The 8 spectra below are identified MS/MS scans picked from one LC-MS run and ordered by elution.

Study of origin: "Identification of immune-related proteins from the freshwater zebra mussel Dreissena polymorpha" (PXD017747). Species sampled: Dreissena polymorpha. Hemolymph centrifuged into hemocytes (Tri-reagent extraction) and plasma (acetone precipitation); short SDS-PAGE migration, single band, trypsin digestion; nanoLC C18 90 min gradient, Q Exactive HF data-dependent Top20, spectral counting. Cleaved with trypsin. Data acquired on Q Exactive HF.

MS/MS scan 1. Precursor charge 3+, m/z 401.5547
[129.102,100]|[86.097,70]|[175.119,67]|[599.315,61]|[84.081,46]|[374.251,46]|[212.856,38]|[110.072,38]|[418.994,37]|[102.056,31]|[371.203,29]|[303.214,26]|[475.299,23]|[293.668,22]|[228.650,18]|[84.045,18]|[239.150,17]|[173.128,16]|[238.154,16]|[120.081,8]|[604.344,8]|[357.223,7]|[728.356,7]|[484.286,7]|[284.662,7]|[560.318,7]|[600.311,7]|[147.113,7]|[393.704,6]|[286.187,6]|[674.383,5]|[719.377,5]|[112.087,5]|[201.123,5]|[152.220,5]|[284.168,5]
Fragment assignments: y1+ +R at 175.119; y2+ +K at 303.214; y3+ +A at 374.251; y4+ +T at 475.299; y4++ at 238.154; y5+ +E at 604.344; y6+ +D at 719.377; b3+ +VRD at 371.203; b4+ +L at 484.286; b5+ +D at 599.315; b6+ +E at 728.356; y2-NH3+ at 286.187; y3-NH3+ at 357.223; y5-H2O++ at 293.668; b2-NH3+ at 239.150; Imm-E-H2O at 84.045; Imm-K-NH3 at 84.081; Imm-L/I at 86.097; Imm-E at 102.056; Imm-R-NH3 at 112.087
Rank 1: VRDLDETAKR
Conf.: 99%
Next best: nothing close
Modifications: none
Molecular formula: C49H87N17O18
Precursor neutral mass: 1201.642 Da

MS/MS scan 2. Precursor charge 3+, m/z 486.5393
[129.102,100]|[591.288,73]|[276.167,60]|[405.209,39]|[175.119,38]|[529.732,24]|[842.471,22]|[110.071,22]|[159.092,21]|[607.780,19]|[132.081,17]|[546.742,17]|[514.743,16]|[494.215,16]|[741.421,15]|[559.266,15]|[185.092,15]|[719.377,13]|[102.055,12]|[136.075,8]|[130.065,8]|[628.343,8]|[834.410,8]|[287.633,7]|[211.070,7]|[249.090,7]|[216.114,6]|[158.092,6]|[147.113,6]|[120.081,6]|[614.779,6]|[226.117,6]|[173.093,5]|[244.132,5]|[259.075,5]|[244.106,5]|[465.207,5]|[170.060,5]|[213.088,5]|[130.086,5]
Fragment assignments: y1+ +R at 175.119; y2+ +T at 276.167; y3+ +E at 405.209; y4+ +W at 591.288; y5+ +K at 719.377; y6+ +D at 834.410; y1-NH3+ at 158.092; y4-NH3++ at 287.633; y8-H2O++ at 546.742; b2-CH4SO+ at 213.088; b2-H2O+ at 259.075; a2+ at 249.090; precursor-CH4SO+++ at 465.207; Imm-E at 102.055; Imm-W at 159.092
Rank 1: M[Oxidation]EAEM[Oxidation]DKWETR
Conf.: 99%
Next best: nothing close
Modifications: oxidation on M1 and oxidation on M5
Molecular formula: C59H92N16O23S2
Precursor neutral mass: 1456.596 Da

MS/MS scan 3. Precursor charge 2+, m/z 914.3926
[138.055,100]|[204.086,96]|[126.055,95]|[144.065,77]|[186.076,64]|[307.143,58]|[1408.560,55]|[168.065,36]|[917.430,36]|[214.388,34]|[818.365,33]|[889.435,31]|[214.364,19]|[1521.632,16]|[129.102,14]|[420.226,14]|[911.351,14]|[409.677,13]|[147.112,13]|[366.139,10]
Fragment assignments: y1+ +K at 147.112; y2+ +C[Carbamidomethyl] at 307.143; y3+ +L at 420.226; y7+ at 911.351; b7+ at 818.365; b7++ at 409.677; b8+ +V at 917.430; b12+ at 1408.560; b13+ +L at 1521.632; y1-H2O+ at 129.102
Rank 1: RTC[Carbamidomethyl]SNQAVSC[Carbamidomethyl]EDLC[Carbamidomethyl]K
Conf.: 90%
Next best: nothing close
Modifications: carbamidomethylation on C3, carbamidomethylation on C10 and carbamidomethylation on C14
Molecular formula: C69H118N24O28S3
Protein's organism: Dreissena polymorpha
Precursor neutral mass: 1826.771 Da

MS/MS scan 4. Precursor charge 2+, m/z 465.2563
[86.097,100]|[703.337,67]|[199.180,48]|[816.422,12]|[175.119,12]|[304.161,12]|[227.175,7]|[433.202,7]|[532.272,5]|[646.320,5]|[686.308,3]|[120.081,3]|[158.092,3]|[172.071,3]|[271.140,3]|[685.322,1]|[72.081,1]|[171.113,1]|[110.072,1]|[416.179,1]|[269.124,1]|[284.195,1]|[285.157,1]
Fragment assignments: y1+ +R at 175.119; y2+ +E at 304.161; y3+ +E at 433.202; y4+ +V at 532.272; y5+ +N at 646.320; y6+ +G at 703.337; y7+ +L at 816.422; b2+ +LL at 227.175; b3+ +G at 284.195; y1-NH3+ at 158.092; y3-NH3+ at 416.179; y6-H2O+ at 685.322; y6-NH3+ at 686.308; a2+ at 199.180; int LG at 171.113; int GN at 172.071; int GNV at 271.140; int LGN at 285.157; Imm-V at 72.081; Imm-L/I at 86.097
Rank 1: LLGNVEER
Conf.: 99%
Next best: nothing close
Modifications: none
Molecular formula: C39H68N12O14
Protein's organism: Dreissena polymorpha
Precursor neutral mass: 928.498 Da

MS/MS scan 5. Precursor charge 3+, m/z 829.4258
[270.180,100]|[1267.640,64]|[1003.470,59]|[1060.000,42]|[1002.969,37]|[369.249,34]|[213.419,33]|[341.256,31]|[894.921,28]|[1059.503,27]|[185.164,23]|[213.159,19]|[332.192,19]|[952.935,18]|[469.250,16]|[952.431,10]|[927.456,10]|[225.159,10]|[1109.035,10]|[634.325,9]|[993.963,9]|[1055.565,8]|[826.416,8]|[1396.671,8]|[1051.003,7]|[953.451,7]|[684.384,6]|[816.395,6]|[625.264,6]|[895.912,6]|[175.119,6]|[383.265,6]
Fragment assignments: y3+ +NAK at 332.192; y4+ +H at 469.250; y8+ at 826.416; y9+ +T at 927.456; y10+ +K at 1055.565; y12+ +PD at 1267.640; y12++ at 634.325; y13+ +E at 1396.671; y17++ at 894.921; y18++ +D at 952.431; y19++ +T at 1002.969; y20++ +I at 1059.503; y21++ +V at 1109.035; b3+ +VGI at 270.180; b4+ +V at 369.249; y19-H2O++ at 993.963; y20-NH3++ at 1051.003; a4+ at 341.256; int IV-CO at 185.164; int IV at 213.159; int GIVI at 383.265; y18++ M+1 at 952.935; y19++ M+1 at 1003.470; y20++ M+1 at 1060.000
Rank 1: VGIVITDGTSFEPDKTAQSAHNAK
Conf.: 99%
Next best: nothing close
Modifications: none
Molecular formula: C107H172N30O38
Precursor neutral mass: 2485.256 Da

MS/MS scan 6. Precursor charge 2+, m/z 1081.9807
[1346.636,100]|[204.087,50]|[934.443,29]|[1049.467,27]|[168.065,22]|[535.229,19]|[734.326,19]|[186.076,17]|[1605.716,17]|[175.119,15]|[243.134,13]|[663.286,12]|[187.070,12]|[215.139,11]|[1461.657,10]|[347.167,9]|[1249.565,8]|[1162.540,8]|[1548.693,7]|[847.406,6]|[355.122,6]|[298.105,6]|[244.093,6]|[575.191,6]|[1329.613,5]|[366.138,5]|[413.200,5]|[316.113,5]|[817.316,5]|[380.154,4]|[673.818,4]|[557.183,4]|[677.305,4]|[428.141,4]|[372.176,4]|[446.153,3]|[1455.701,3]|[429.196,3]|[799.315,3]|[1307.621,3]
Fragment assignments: y1+ +R at 175.119; y3+ +GD at 347.167; y5+ +GM at 535.229; y6+ +Q at 663.286; y7+ +A at 734.326; y8+ +L at 847.406; y9+ +S at 934.443; y10+ +D at 1049.467; y11+ +I at 1162.540; y13+ +PS at 1346.636; y13++ at 673.818; y14+ +D at 1461.657; y15+ +S at 1548.693; y16+ +G at 1605.716; b2+ +IE at 243.134; b3+ +E at 372.176; b4+ +G at 429.196; b8+ at 817.316; y13-NH3+ at 1329.613; b8-H2O+ at 799.315; a2+ at 215.139; int EG at 187.070; int GEG at 244.093; int EEG-H2O at 298.105; int EEG at 316.113; int DPSI at 413.200
Rank 1: IEEGEGSDPSIDSLAQGMGDR
Conf.: 99%
Next best: nothing close
Modifications: none
Molecular formula: C86H139N25O38S
Protein's organism: Dreissena polymorpha
Precursor neutral mass: 2161.947 Da

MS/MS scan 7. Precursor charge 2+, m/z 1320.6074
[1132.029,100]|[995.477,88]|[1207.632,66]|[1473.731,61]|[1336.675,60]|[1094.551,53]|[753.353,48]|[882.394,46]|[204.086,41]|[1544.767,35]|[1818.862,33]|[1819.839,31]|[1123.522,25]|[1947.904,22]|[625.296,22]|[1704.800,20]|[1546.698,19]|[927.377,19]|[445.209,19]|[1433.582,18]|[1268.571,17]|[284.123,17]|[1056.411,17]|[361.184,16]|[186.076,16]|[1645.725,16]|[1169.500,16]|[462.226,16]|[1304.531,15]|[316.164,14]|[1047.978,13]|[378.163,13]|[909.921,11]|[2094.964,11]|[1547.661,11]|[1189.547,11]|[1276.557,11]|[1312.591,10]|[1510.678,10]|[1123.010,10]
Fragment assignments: y3+ +GER at 361.184; y4+ +T at 462.226; y5+ +Y at 625.296; y6+ +Q at 753.353; y7+ +E at 882.394; y8+ +L at 995.477; y9+ +V at 1094.551; y10+ +L at 1207.632; y11+ +E at 1336.675; y12+ +H at 1473.731; y13+ +A at 1544.767; y14+ +C[Carbamidomethyl] at 1704.800; y15+ +N at 1818.862; y15++ at 909.921; y16+ +E at 1947.904; y17+ +F at 2094.964; y17++ at 1047.978; y19++ +PA at 1132.029; y20++ +D at 1189.547; b3+ +VYD at 378.163; b11+ at 1304.531; b12+ +E at 1433.582; b14+ +LV at 1645.725; y4-NH3+ at 445.209; y19-H2O++ at 1123.010; y19-NH3++ at 1123.522; int DPA at 284.123; int PAF at 316.164
Rank 1: VYDPAFENC[Carbamidomethyl]AHELVLEQYTGER
Conf.: 99%
Next best: nothing close
Modifications: carbamidomethylation on C9
Molecular formula: C116H170N30O39S
Precursor neutral mass: 2639.200 Da

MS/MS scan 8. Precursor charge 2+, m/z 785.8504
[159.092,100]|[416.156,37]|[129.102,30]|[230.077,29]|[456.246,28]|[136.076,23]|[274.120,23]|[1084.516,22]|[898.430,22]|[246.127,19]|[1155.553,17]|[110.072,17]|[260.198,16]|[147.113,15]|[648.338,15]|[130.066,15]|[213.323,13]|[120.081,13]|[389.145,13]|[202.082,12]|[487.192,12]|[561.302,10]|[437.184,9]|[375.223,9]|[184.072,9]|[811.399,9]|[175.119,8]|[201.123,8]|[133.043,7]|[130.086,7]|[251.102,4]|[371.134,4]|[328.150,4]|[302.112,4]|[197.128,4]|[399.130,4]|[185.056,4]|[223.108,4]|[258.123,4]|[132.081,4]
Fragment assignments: y1+ +K at 147.113; y2+ +L at 260.198; y3+ +D at 375.223; y4+ +W at 561.302; y5+ +S at 648.338; y6+ +Y at 811.399; y7+ +S at 898.430; y8+ +W at 1084.516; y9+ +A at 1155.553; b2+ +ND at 230.077; b3+ +W at 416.156; b4+ +A at 487.192; y1-H2O+ at 129.102; y1-NH3+ at 130.086; b3-NH3+ at 399.130; a2+ at 202.082; int SY-CO at 223.108; int SY at 251.102; int WA at 258.123; int WS at 274.120; int DW at 302.112; int SWD-H2O at 371.134; int SWD at 389.145; int WSY at 437.184; Imm-Y at 136.076; Imm-W at 159.092
Rank 1: NDWAWSYSWDLK
Conf.: 99%
Next best: nothing close
Modifications: none
Molecular formula: C75H95N17O21
Precursor neutral mass: 1569.686 Da